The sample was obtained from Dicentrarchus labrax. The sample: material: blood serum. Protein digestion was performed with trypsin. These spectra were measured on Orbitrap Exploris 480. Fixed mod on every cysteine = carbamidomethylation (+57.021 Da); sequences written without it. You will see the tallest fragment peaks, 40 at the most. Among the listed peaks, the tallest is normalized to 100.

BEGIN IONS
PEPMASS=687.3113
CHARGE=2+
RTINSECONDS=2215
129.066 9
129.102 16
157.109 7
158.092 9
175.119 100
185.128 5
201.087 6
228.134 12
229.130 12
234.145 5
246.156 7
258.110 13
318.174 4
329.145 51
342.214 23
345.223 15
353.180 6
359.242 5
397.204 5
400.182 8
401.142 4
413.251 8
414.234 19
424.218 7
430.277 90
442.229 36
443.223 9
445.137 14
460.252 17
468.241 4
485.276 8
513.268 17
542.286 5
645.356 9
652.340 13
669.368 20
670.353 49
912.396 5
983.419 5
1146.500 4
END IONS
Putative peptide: INYACTEGFKGN (prob. 75%)
Precursor neutral mass: 1372.608 Da
Peak assignments: 228.134 b2; 983.419 y9; 912.396 y8; 318.174 y3; 1146.500 y10